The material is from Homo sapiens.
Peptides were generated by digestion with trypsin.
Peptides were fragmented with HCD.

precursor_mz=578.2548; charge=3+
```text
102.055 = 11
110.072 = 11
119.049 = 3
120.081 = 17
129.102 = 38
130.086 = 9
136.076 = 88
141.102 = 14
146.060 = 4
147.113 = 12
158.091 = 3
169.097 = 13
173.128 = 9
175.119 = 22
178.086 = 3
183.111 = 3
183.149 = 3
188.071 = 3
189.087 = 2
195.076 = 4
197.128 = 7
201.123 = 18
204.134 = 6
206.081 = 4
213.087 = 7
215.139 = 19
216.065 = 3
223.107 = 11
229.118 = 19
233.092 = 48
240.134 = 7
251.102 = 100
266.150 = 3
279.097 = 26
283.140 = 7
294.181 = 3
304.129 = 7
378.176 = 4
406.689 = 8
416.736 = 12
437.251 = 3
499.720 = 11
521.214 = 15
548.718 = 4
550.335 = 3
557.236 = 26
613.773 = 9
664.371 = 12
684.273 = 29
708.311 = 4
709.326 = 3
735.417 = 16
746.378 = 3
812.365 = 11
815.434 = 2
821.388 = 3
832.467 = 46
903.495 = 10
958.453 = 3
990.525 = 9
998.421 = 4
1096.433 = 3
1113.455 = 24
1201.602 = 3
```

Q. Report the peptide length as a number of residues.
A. Length: 14 residues.

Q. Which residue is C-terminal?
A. Arginine (R).

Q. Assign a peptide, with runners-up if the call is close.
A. DYVEIN(deam)GEKYC(cam)GER [high]

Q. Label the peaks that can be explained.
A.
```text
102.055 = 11 [E immonium]
110.072 = 11 [unknown]
119.049 = 3 [unknown]
120.081 = 17 [unknown]
129.102 = 38 [unknown]
130.086 = 9 [unknown]
136.076 = 88 [Y immonium]
141.102 = 14 [unknown]
146.060 = 4 [unknown]
147.113 = 12 [unknown]
158.091 = 3 [y1-NH3]
169.097 = 13 [unknown]
173.128 = 9 [unknown]
175.119 = 22 [y1]
178.086 = 3 [unknown]
183.111 = 3 [unknown]
183.149 = 3 [unknown]
188.071 = 3 [unknown]
189.087 = 2 [unknown]
195.076 = 4 [unknown]
197.128 = 7 [unknown]
201.123 = 18 [VE-CO internal]
204.134 = 6 [unknown]
206.081 = 4 [unknown]
213.087 = 7 [unknown]
215.139 = 19 [unknown]
216.065 = 3 [unknown]
223.107 = 11 [unknown]
229.118 = 19 [VE internal]
233.092 = 48 [unknown]
240.134 = 7 [unknown]
251.102 = 100 [a2]
266.150 = 3 [unknown]
279.097 = 26 [b2]
283.140 = 7 [unknown]
294.181 = 3 [unknown]
304.129 = 7 [unknown]
378.176 = 4 [unknown]
406.689 = 8 [y6²⁺]
416.736 = 12 [unknown]
437.251 = 3 [unknown]
499.720 = 11 [y8²⁺]
521.214 = 15 [y4]
548.718 = 4 [y9-NH3²⁺]
550.335 = 3 [unknown]
557.236 = 26 [y9²⁺]
613.773 = 9 [y10²⁺]
664.371 = 12 [unknown]
684.273 = 29 [y5]
708.311 = 4 [unknown]
709.326 = 3 [unknown]
735.417 = 16 [unknown]
746.378 = 3 [unknown]
812.365 = 11 [y6]
815.434 = 2 [unknown]
821.388 = 3 [unknown]
832.467 = 46 [unknown]
903.495 = 10 [unknown]
958.453 = 3 [unknown]
990.525 = 9 [unknown]
998.421 = 4 [y8]
1096.433 = 3 [y9-NH3]
1113.455 = 24 [y9]
1201.602 = 3 [unknown]
```
Probably mixed in: YSAPANLYVR, 2+, precursor 577.30. Ions: 437.25 y3 | 550.34 y4 | 664.37 y5 | 832.47 y7 | 903.50 y8